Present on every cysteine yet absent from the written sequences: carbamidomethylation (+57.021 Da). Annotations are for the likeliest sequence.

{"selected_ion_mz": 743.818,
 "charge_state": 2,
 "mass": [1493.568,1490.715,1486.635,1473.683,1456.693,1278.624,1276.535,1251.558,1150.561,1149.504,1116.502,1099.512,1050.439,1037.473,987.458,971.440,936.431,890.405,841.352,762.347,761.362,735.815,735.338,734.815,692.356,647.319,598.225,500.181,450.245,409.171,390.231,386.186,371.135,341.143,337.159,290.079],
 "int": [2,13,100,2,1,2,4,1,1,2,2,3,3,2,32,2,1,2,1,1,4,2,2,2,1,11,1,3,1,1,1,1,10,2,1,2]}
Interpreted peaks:
390.231: y3
647.319: y5
761.362: y6
890.405: y7
987.458: y8
1116.502: y9
1276.535: y10
371.135: b3
500.181: b4
734.815: parent-18^2+
1486.635: parent
341.143: int PEN
386.186: int PCK
598.225: int PENPC
Sequence: (pyro)-QVCEPENPCKDK (99%)
Mods: cyclisation to pyroglutamate on the N-terminus | Formula: C60H95N17O23S2 | Explained intensity: 79% | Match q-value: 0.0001 | Protein: Thrombospondin-2 (THBS2, P35442) | Observed mass: 1485.621 Da | Order not shown by the fragments: Q1-V2, P8-C9, K10-K12

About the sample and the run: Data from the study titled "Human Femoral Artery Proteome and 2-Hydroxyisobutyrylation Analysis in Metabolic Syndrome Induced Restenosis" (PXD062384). Organism: Homo sapiens. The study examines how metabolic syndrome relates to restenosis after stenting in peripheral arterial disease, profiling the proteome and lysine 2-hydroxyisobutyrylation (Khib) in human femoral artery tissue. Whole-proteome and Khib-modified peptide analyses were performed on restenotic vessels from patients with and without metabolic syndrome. Tissue ground in liquid nitrogen, lysed in Triton X-100 buffer with protease inhibitors, acetone precipitated, trypsin digested, reduced and alkylated, desalted on Strata X SPE; Khib peptide enrichment for the modification analysis; timsTOF Pro LC-MS/MS. Protease used: trypsin. The spectra were recorded on timsTOF Pro. The software merged each recognised isotope cluster into one peak at charge 1.